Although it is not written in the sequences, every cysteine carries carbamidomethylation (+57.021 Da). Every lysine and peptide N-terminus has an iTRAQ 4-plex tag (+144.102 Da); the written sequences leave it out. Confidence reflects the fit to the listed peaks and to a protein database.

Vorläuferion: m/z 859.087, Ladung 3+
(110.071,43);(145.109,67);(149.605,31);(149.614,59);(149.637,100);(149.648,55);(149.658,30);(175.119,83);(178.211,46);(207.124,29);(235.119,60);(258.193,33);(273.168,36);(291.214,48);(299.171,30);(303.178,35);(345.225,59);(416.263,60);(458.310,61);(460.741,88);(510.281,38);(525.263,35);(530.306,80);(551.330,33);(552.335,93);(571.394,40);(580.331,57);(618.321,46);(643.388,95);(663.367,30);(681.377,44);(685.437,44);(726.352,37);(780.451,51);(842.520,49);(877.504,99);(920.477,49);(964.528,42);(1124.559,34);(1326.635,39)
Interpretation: QMEKDETVSDCSPHIANIGR
P(correct): 99%
Mods: only the fixed ones; Bond coverage: 12 of 19; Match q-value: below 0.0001; Protein match: F-actin-capping protein subunit beta (Capzb, P47757); Observed mass: 2574.239 Da; Order not shown by the fragments: M2-D5, T7-V8, S9-D10, A16-N17, I18-G19
Labelled peaks:
m/z 877.504: y8
m/z 643.388: y6
m/z 460.741: b5++
m/z 175.119: y1
m/z 530.306: y5
m/z 145.109: cleaved tag
m/z 235.119: int PH
m/z 345.225: y3
m/z 780.451: y7
m/z 920.477: b5
m/z 618.321: int KDET
m/z 110.071: immonium H
m/z 964.528: y9
m/z 1326.635: y12
m/z 726.352: b10++
m/z 273.168: b1
m/z 525.263: b6++
m/z 1124.559: y10
m/z 299.171: int IAN
m/z 207.124: int PH-CO

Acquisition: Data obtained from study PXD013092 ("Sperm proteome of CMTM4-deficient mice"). The analysed material came from Mus musculus. Experimental condition: material: sperm; itraq mix: Cmtm4 knockout and wild type. Enzyme: trypsin. MS used: Q Exactive.